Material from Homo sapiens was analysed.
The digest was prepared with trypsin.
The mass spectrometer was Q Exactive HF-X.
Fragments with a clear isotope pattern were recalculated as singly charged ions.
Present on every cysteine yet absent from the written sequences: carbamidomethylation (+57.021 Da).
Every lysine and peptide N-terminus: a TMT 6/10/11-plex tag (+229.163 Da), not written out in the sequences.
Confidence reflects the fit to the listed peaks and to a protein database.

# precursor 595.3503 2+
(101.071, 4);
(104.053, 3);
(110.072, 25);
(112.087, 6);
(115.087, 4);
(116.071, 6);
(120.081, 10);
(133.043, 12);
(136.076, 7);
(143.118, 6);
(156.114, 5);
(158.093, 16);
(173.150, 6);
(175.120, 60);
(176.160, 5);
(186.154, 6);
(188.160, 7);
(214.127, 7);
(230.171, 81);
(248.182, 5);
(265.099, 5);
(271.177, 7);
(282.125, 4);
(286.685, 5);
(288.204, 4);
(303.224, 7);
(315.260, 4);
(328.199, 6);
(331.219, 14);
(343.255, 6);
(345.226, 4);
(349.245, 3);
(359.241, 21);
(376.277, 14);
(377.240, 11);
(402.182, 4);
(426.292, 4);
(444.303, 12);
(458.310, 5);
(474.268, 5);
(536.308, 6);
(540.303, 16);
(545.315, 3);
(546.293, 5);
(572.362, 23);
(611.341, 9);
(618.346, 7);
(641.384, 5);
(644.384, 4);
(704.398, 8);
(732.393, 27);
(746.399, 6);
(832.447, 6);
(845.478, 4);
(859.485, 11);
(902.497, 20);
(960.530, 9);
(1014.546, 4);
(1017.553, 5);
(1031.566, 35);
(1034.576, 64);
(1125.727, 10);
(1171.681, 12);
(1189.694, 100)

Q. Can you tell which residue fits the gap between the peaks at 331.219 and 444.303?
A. Gap: 113.084 | Match: leucine or isoleucine (L/I) | Residue mass: 113.084

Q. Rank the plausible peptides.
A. TLQCLGLR
Reliability: very strong, 99%
Competing matches: none close

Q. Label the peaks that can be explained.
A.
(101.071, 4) imm(Q);
(104.053, 3) ?;
(110.072, 25) ?;
(112.087, 6) imm(R-NH3);
(115.087, 4) ?;
(116.071, 6) ?;
(120.081, 10) ?;
(133.043, 12) imm(C(cam));
(136.076, 7) ?;
(143.118, 6) ?;
(156.114, 5) ?;
(158.093, 16) y1-NH3+;
(173.150, 6) ?;
(175.120, 60) y1+;
(176.160, 5) ?;
(186.154, 6) ?;
(188.160, 7) ?;
(214.127, 7) ?;
(230.171, 81) whole tag;
(248.182, 5) ?;
(265.099, 5) ?;
(271.177, 7) y2-NH3+;
(282.125, 4) ?;
(286.685, 5) ?;
(288.204, 4) y2+;
(303.224, 7) a1+;
(315.260, 4) ?;
(328.199, 6) y3-NH3+;
(331.219, 14) b1+;
(343.255, 6) ?;
(345.226, 4) y3+;
(349.245, 3) ?;
(359.241, 21) ?;
(376.277, 14) ?;
(377.240, 11) ?;
(402.182, 4) internal-LQC;
(426.292, 4) b2-H2O+;
(444.303, 12) b2+;
(458.310, 5) y4+;
(474.268, 5) ?;
(536.308, 6) ?;
(540.303, 16) ?;
(545.315, 3) ?;
(546.293, 5) ?;
(572.362, 23) b3+;
(611.341, 9) ?;
(618.346, 7) y5+;
(641.384, 5) ?;
(644.384, 4) ?;
(704.398, 8) a4+;
(732.393, 27) b4+;
(746.399, 6) y6+;
(832.447, 6) ?;
(845.478, 4) b5+;
(859.485, 11) y7+;
(902.497, 20) b6+;
(960.530, 9) ?;
(1014.546, 4) ?;
(1017.553, 5) ?;
(1031.566, 35) ?;
(1034.576, 64) ?;
(1125.727, 10) ?;
(1171.681, 12) ?;
(1189.694, 100) precursor+

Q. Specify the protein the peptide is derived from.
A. Mitochondrial mRNA pseudouridine synthase RPUSD3 (RPUSD3, Q6P087), residues 342 to 349.